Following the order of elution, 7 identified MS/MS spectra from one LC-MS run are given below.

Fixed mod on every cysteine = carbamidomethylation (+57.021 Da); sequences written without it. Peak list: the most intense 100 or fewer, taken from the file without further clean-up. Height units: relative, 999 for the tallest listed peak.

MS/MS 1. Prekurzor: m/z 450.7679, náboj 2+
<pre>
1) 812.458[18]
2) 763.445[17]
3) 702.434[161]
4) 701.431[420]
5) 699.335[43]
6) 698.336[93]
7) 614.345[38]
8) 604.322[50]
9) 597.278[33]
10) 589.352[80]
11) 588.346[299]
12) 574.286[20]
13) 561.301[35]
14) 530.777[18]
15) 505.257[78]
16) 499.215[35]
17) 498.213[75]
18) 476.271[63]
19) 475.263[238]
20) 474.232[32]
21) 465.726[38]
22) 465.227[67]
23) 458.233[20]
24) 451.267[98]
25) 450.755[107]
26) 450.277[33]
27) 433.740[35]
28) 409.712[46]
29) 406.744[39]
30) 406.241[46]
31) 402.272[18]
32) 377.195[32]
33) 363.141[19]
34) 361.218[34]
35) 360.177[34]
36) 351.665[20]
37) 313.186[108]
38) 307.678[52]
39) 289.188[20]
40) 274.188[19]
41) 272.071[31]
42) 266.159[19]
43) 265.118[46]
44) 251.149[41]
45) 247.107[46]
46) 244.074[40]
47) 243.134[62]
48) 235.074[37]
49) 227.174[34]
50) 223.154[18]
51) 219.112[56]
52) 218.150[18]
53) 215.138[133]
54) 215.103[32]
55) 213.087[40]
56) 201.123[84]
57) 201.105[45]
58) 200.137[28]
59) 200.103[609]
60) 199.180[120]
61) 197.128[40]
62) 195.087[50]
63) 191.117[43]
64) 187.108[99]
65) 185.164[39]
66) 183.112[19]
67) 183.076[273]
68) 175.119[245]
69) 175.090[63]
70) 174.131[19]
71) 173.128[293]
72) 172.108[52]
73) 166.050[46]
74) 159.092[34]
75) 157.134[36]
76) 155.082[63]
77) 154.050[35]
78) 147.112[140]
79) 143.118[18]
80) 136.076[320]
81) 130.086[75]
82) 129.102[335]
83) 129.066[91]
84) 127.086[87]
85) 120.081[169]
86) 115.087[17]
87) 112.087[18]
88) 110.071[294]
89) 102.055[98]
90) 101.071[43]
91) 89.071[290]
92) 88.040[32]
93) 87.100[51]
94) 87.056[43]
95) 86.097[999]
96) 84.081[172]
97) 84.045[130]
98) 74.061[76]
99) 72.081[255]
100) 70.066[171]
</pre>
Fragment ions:
Imm-V 72.081
Imm-Q-NH3 84.045
Imm-L/I 86.097
Imm-N 87.056
Imm-L/I iso1 87.100
Imm-Q 101.071
Imm-R-NH3 112.087
a2 172.108
y1 175.119
b2-NH3 183.076
internal SV 187.108
internal LI-CO 199.180
b2 200.103
b2 iso1 201.105
internal LI 227.174
y2 274.188
b3 313.186
y3 361.218
y7-H2O²⁺ 406.241
y7-H2O²⁺ iso1 406.744
y4-NH3 458.233
y4 475.263
y4 iso1 476.271
y5 588.346
y5 iso1 589.352
y6 701.431
y6 iso1 702.434
y7-NH3 812.458
Best match: AQLINSVR, high, 99%
Intensity explained: 47%; Bonds covered: 6 of 7; Measured neutral mass: 899.521 Da; Residues whose order the peaks leave open: A1-Q2

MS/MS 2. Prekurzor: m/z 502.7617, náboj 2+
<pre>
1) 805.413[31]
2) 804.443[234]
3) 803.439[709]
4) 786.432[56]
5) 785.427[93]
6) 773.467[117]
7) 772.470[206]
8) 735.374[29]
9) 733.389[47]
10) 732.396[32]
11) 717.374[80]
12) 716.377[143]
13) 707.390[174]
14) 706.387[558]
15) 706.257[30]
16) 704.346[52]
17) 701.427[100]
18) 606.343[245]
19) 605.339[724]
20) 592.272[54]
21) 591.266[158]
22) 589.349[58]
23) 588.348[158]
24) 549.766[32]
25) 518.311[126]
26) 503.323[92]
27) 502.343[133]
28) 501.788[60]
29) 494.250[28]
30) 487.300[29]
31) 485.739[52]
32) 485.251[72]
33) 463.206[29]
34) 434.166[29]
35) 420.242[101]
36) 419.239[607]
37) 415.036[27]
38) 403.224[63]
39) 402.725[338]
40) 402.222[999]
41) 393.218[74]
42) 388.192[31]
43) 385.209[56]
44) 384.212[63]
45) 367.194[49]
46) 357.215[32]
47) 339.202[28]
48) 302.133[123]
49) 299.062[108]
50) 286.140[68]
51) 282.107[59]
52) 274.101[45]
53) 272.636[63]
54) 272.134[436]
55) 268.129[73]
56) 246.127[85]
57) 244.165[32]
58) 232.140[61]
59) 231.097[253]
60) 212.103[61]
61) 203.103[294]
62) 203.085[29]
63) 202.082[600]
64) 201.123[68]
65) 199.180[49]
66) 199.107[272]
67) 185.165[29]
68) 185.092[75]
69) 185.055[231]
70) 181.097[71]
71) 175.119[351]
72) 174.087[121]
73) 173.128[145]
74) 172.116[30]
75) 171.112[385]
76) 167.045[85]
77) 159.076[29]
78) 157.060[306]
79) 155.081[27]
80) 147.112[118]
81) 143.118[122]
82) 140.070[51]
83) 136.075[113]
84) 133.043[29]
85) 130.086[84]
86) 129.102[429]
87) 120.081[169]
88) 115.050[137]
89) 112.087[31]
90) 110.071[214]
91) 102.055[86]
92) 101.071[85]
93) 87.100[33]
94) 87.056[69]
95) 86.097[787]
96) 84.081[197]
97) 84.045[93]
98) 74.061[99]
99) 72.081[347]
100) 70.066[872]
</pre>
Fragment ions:
Imm-P 70.066
Imm-V 72.081
Imm-T 74.061
Imm-N 87.056
Imm-R-NH3 112.087
Imm-F 120.081
internal PT-CO 171.112
internal PT-CO iso1 172.116
a2 174.087
y1 175.119
internal PT-H2O 181.097
b2-NH3 185.055
internal PT 199.107
b2 202.082
b2 iso1 203.085
internal NP 212.103
internal PTS-H2O 268.129
b3-NH3 282.107
internal PTS 286.140
internal PTSV 385.209
y7-H2O²⁺ 393.218
y7²⁺ 402.222
y7²⁺ iso1 402.725
y7²⁺ iso2 403.224
y3 419.239
y3 iso1 420.242
parent-NH3²⁺ 494.250
y4 518.311
y5 605.339
y5 iso1 606.343
y6 706.387
y6 iso1 707.390
y7-H2O 785.427
y7-H2O iso1 786.432
y7 803.439
y7 iso1 804.443
Best match: SNPTSVPFR, high, 99%
Intensity explained: 57%; Bonds covered: 6 of 8; Measured neutral mass: 1003.509 Da; Residues whose order the peaks leave open: S1-N2, P7-F8

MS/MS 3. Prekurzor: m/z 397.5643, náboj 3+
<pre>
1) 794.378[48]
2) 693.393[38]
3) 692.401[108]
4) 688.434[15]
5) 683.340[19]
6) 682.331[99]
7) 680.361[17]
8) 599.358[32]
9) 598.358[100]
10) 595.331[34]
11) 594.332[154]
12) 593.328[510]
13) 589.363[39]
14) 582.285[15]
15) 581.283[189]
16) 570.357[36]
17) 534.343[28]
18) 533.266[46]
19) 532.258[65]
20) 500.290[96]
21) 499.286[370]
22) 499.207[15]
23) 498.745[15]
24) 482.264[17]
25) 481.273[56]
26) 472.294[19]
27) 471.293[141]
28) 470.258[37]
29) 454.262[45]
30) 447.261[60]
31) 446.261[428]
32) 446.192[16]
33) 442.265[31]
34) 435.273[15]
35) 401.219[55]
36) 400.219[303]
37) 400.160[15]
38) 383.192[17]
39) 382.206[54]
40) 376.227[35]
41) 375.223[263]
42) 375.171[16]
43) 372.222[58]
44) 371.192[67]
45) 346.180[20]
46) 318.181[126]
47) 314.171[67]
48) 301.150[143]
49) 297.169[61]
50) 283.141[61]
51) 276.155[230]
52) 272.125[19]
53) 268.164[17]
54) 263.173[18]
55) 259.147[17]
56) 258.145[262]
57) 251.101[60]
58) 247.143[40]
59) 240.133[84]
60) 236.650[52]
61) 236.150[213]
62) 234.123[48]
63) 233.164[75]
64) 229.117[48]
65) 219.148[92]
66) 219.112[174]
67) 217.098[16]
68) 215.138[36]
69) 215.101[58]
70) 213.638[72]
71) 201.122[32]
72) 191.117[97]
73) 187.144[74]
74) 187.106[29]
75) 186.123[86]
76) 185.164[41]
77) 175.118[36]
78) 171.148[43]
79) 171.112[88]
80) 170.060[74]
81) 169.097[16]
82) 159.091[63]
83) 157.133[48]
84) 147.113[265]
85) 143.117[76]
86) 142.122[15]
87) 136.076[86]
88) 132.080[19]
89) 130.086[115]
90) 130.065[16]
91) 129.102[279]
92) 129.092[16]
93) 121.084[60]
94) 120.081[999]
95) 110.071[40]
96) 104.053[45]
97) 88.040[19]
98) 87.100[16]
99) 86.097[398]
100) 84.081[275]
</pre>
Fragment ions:
Imm-K-NH3 84.081
Imm-D 88.040
Imm-F 120.081
Imm-F iso1 121.084
y1-H2O 129.102
y1-NH3 130.086
internal AV-CO 143.117
y1 147.113
b2-NH3 169.097
internal AV 171.112
b2 186.123
internal DV-CO 187.106
internal FA-CO 191.117
internal VE-CO 201.122
internal DV 215.101
internal FA 219.112
internal VF-CO 219.148
internal VE 229.117
internal VF 247.143
y2-H2O 258.145
y2-H2O iso1 259.147
y2 276.155
b3-H2O 283.141
y5²⁺ 297.169
b3 301.150
internal DVV 314.171
internal VFA 318.181
a4 372.222
y3 375.223
y3 iso1 376.227
b4-H2O 382.206
b4-NH3 383.192
b4 400.219
b4 iso1 401.219
internal KDVV 442.265
y4 446.261
y4 iso1 447.261
a5 471.293
a5 iso1 472.294
b5-H2O 481.273
b5-NH3 482.264
b5 499.286
b5 iso1 500.290
a6 570.357
y5 593.328
y5 iso1 594.332
y5 iso2 595.331
b6 598.358
b6 iso1 599.358
y6 692.401
Best match: GKDVVVFAVEK, high, 99%
Intensity explained: 72%; Bonds covered: 9 of 10; Measured neutral mass: 1189.671 Da; Residues whose order the peaks leave open: G1-K2

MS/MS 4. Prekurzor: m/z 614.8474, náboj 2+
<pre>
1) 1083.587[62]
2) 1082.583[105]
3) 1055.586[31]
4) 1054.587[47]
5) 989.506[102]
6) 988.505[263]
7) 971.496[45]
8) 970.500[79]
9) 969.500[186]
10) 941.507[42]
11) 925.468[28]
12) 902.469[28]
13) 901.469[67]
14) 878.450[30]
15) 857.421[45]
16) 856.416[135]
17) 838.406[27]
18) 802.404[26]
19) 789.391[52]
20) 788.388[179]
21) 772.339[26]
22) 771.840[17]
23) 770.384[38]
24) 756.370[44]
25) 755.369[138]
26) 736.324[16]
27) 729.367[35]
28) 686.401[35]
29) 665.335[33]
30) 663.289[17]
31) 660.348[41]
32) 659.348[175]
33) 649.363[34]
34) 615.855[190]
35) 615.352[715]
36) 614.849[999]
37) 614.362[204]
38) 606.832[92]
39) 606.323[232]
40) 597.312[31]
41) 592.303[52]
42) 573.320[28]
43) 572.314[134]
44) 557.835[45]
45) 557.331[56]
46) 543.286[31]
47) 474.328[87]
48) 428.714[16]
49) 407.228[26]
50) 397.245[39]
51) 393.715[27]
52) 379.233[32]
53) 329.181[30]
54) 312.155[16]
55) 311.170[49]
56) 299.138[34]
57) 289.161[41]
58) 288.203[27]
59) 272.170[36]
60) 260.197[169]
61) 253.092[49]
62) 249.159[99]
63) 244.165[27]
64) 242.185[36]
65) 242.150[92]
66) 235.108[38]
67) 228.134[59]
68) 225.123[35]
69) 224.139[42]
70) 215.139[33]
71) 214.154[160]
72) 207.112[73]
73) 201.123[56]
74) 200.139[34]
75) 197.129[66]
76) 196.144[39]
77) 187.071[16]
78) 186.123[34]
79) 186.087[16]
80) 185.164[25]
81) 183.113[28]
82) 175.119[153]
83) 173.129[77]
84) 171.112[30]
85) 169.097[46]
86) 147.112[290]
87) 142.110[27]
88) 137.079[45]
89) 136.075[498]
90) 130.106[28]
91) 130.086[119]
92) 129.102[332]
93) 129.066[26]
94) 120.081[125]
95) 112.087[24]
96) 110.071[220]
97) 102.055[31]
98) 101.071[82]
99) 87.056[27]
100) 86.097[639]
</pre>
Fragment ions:
Imm-L/I 86.097
Imm-R-NH3 112.087
y1-H2O 129.102
y1-NH3 130.086
y1-H2O iso1 130.106
y1 147.112
b2 187.071
y2-H2O 242.185
y2 260.197
internal VPD 312.155
b8²⁺ 428.714
y4 474.328
b5 543.286
y10²⁺ 557.331
y10²⁺ iso1 557.835
parent²⁺ 614.849
parent²⁺ iso1 615.352
parent²⁺ iso2 615.855
b7 755.369
b7 iso1 756.370
b8-H2O 838.406
b8 856.416
b8 iso1 857.421
a9 941.507
b9 969.500
b9 iso1 970.500
b9 iso2 971.496
a10 1054.587
a10 iso1 1055.586
b10 1082.583
b10 iso1 1083.587
Best match: DATRVPDTLLK, high, 99%
Intensity explained: 50%; Bonds covered: 7 of 10; Measured neutral mass: 1227.680 Da; Residues whose order the peaks leave open: T3-V5, P6-D7

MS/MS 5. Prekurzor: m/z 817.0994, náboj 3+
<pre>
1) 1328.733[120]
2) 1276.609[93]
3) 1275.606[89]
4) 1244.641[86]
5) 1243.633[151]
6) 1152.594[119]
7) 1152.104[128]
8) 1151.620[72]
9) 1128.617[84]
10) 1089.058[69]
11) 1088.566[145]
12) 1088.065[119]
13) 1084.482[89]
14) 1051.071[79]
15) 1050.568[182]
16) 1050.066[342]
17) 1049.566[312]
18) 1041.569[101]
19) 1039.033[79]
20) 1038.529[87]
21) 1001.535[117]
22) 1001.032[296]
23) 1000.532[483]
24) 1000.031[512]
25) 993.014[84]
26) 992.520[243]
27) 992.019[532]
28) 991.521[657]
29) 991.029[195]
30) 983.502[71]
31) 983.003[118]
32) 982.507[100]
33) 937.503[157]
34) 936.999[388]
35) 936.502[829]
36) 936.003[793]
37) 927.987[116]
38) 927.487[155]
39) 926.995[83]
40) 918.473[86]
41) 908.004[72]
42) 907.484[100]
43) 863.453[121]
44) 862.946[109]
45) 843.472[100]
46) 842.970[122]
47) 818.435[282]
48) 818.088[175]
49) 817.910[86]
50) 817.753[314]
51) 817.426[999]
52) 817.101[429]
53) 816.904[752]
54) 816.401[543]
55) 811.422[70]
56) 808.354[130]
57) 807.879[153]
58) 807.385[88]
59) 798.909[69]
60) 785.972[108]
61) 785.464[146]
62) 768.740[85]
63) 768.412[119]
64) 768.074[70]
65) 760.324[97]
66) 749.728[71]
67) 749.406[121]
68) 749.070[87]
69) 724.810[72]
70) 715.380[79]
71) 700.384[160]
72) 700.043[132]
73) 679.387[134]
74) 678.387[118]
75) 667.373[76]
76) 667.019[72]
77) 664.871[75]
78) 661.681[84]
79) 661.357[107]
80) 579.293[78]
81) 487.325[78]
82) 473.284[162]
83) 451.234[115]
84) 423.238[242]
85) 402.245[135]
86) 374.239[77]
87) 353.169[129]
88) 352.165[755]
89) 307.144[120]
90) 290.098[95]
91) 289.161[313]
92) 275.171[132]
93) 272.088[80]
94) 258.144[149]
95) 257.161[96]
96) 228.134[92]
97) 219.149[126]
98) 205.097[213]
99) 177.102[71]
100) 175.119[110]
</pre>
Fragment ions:
a2 177.102
b2 205.097
internal VQ 228.134
y2-H2O 257.161
y2-NH3 258.144
y2 275.171
b3 352.165
b3 iso1 353.169
y3 374.239
a4 423.238
b4 451.234
y4 487.325
b5 579.293
y11²⁺ 664.871
y18³⁺ 700.043
y19³⁺ 749.070
y19³⁺ iso1 749.406
y20³⁺ 768.074
y20³⁺ iso1 768.412
y20³⁺ iso2 768.740
y13²⁺ 785.464
y13²⁺ iso1 785.972
parent-NH3³⁺ 811.422
parent³⁺ 817.101
y14²⁺ 842.970
y14²⁺ iso1 843.472
y15²⁺ 907.484
y16-H2O²⁺ 926.995
y16-NH3²⁺ 927.487
y16-NH3²⁺ iso1 927.987
y16²⁺ 936.003
y16²⁺ iso1 936.502
y16²⁺ iso2 936.999
y16²⁺ iso3 937.503
y17-H2O²⁺ 991.029
y17-NH3²⁺ 991.521
y17-NH3²⁺ iso1 992.019
y17-NH3²⁺ iso2 992.520
y17-NH3²⁺ iso3 993.014
y17²⁺ 1000.031
y17²⁺ iso1 1000.532
y17²⁺ iso2 1001.032
y17²⁺ iso3 1001.535
b18²⁺ 1038.529
b18²⁺ iso1 1039.033
y18²⁺ 1049.566
y18²⁺ iso1 1050.066
y18²⁺ iso2 1050.568
y18²⁺ iso3 1051.071
b19²⁺ 1088.065
b19²⁺ iso1 1088.566
y20²⁺ 1151.620
b20²⁺ 1152.104
y11 1328.733
Best match: FGFVQGEDLKSQNNRLELVQK, high, 99%
Intensity explained: 61%; Bonds covered: 13 of 20; Measured neutral mass: 2448.276 Da; Residues whose order the peaks leave open: L9-K10, S11-E17

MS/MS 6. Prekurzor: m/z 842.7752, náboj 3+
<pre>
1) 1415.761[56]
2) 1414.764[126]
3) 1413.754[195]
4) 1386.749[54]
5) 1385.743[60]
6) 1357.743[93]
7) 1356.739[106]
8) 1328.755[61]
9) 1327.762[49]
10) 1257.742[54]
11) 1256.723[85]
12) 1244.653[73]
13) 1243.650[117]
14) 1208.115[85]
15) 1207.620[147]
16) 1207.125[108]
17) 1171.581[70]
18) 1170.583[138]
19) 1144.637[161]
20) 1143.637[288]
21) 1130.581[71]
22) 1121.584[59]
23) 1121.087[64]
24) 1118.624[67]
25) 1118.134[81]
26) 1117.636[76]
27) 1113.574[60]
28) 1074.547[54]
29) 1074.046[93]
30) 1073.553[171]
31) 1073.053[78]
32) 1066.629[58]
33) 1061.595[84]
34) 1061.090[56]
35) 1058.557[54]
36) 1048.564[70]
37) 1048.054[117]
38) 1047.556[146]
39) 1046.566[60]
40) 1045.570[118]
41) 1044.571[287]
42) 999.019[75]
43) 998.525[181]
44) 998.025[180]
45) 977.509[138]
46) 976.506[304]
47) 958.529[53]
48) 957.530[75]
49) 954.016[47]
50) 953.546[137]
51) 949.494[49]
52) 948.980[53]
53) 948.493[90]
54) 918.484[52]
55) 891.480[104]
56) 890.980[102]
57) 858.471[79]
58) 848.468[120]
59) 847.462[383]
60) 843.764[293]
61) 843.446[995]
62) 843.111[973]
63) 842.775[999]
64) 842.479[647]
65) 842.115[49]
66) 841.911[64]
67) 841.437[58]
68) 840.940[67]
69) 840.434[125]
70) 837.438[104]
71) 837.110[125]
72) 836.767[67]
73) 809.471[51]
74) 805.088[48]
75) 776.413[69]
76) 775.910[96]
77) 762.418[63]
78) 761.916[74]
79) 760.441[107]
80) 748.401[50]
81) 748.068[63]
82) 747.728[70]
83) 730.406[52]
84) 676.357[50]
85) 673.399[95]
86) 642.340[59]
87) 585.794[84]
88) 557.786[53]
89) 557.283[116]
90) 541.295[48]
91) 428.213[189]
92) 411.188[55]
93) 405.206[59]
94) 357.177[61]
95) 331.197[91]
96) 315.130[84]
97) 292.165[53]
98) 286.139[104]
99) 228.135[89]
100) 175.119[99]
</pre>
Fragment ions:
y1 175.119
b3 286.139
y10²⁺ 557.283
y10²⁺ iso1 557.786
y11²⁺ 585.794
y12²⁺ 642.340
y6 673.399
y20³⁺ 747.728
y20³⁺ iso1 748.068
y20³⁺ iso2 748.401
y7 760.441
b14²⁺ 775.910
b14²⁺ iso1 776.413
parent-H2O³⁺ 836.767
parent-NH3³⁺ 837.110
parent-NH3³⁺ iso1 837.438
b15²⁺ 840.434
b15²⁺ iso1 840.940
b15²⁺ iso2 841.437
parent³⁺ 842.775
parent³⁺ iso1 843.111
parent³⁺ iso2 843.446
y8 847.462
y8 iso1 848.468
y16²⁺ 890.980
y16²⁺ iso1 891.480
y17²⁺ 948.493
y9 976.506
y9 iso1 977.509
y18²⁺ 998.025
y18²⁺ iso1 998.525
y18²⁺ iso2 999.019
y19²⁺ 1047.556
y19²⁺ iso1 1048.054
y19²⁺ iso2 1048.564
y10 1113.574
y20²⁺ 1121.087
y20²⁺ iso1 1121.584
b10 1130.581
y11 1170.583
y11 iso1 1171.581
y22²⁺ 1207.125
y22²⁺ iso1 1207.620
y22²⁺ iso2 1208.115
b11 1243.650
b11 iso1 1244.653
b12 1356.739
b12 iso1 1357.743
b13 1413.754
b13 iso1 1414.764
b13 iso2 1415.761
Best match: IGDFVVDRPMIIGHESSGTVIQR, high, 99%
Intensity explained: 63%; Bonds covered: 15 of 22; Measured neutral mass: 2525.304 Da; Residues whose order the peaks leave open: G2-D3, R8-M10, G18-Q22

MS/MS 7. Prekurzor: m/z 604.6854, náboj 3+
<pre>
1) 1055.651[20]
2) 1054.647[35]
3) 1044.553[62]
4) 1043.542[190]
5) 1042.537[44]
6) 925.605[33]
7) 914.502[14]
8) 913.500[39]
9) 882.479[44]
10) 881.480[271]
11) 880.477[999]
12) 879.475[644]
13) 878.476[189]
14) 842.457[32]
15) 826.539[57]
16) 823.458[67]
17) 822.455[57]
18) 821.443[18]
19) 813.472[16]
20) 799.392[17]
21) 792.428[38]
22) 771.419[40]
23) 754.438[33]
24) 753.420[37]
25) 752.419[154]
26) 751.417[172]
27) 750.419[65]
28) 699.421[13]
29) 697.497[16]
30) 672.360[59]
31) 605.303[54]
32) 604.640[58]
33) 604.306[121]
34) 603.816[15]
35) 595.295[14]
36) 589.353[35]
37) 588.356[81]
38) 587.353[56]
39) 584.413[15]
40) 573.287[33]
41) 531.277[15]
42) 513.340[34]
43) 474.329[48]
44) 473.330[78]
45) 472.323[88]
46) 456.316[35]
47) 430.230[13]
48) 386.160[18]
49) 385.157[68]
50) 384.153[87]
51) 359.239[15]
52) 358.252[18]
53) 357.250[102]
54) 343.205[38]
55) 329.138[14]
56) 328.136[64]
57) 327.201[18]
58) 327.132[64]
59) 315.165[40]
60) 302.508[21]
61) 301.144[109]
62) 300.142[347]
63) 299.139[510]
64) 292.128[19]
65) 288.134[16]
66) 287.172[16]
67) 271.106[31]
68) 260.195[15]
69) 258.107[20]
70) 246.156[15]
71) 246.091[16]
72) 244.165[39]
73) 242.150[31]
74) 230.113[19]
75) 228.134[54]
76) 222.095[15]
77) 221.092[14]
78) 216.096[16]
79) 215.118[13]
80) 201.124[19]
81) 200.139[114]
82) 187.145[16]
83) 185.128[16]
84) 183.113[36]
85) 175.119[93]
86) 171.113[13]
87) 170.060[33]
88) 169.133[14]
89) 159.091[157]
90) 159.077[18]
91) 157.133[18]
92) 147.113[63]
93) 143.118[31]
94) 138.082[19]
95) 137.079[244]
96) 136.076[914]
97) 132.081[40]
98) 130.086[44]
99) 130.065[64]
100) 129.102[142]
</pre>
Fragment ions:
y1-H2O 129.102
y1-NH3 130.086
y1 147.113
Imm-W 159.091
y2 260.195
b2 288.134
y3 357.250
y3 iso1 358.252
y4 456.316
y5 584.413
y6 697.497
y13-NH3²⁺ 754.438
y14²⁺ 813.472
y7 826.539
y8 925.605
y9 1054.647
y9 iso1 1055.651
Best match: WTQTLQEVEIKVPLK, fairly high, 90%
Intensity explained: 10%; Bonds covered: 11 of 14; Measured neutral mass: 1811.034 Da; Residues whose order the peaks leave open: Q3-Q6

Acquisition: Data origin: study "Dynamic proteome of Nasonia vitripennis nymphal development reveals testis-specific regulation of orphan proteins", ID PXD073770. The biological source of the sample is Nasonia vitripennis. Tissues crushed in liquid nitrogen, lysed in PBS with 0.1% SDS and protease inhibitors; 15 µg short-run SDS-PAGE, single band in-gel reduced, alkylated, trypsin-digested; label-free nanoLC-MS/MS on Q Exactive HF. The enzyme used for digestion was trypsin. Note that the instrument was Q Exactive HF.